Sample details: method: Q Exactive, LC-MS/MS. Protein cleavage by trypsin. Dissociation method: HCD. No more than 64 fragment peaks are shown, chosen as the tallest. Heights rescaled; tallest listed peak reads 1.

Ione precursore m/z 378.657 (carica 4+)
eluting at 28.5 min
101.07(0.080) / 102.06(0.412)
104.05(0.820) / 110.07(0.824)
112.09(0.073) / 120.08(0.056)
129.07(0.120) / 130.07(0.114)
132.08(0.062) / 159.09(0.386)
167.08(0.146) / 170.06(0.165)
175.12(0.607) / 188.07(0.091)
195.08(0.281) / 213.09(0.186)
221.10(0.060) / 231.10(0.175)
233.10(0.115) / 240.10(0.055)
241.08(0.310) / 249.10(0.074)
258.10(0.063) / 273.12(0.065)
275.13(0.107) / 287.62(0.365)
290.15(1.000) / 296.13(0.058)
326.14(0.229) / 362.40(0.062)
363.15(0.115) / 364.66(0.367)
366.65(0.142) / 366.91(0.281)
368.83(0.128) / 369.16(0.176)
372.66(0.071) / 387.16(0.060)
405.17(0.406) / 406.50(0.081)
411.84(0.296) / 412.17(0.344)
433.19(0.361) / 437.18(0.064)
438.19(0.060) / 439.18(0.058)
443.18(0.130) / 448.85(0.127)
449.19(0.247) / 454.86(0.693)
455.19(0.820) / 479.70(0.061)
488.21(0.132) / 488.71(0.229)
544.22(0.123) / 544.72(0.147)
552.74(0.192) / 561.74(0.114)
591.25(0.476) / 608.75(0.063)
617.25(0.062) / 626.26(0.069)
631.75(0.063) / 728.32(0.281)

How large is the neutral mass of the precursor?
1510.599 Da, which is the difference m/z − 1.00728 multiplied by 4.

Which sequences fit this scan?
MEEEQHHWDDR
Confidence: confident, 99%

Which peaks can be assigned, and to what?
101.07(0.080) imm(Q) / 102.06(0.412) imm(E)
104.05(0.820) imm(M) / 110.07(0.824) imm(H)
112.09(0.073) imm(R-NH3) / 120.08(0.056) none
129.07(0.120) none / 130.07(0.114) none
132.08(0.062) none / 159.09(0.386) imm(W)
167.08(0.146) none / 170.06(0.165) none
175.12(0.607) y1 / 188.07(0.091) none
195.08(0.281) none / 213.09(0.186) none
221.10(0.060) none / 231.10(0.175) none
233.10(0.115) a2 / 240.10(0.055) none
241.08(0.310) none / 249.10(0.074) none
258.10(0.063) none / 273.12(0.065) y2-NH3
275.13(0.107) internal HH / 287.62(0.365) y4-NH3^2
290.15(1.000) y2 / 296.13(0.058) y4^2
326.14(0.229) none / 362.40(0.062) none
363.15(0.115) none / 364.66(0.367) y5^2
366.65(0.142) none / 366.91(0.281) none
368.83(0.128) none / 369.16(0.176) none
372.66(0.071) none / 387.16(0.060) internal EEQ
405.17(0.406) y3 / 406.50(0.081) none
411.84(0.296) none / 412.17(0.344) none
433.19(0.361) y6^2 / 437.18(0.064) none
438.19(0.060) none / 439.18(0.058) internal HWD
443.18(0.130) none / 448.85(0.127) none
449.19(0.247) none / 454.86(0.693) none
455.19(0.820) none / 479.70(0.061) none
488.21(0.132) y7-H2O^2 / 488.71(0.229) y7-NH3^2
544.22(0.123) none / 544.72(0.147) none
552.74(0.192) y8-H2O^2 / 561.74(0.114) y8^2
591.25(0.476) y4 / 608.75(0.063) none
617.25(0.062) none / 626.26(0.069) y9^2
631.75(0.063) none / 728.32(0.281) y5

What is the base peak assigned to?
The peak at m/z 290.15 is y2: the last 2 residues (DR), charge 1+.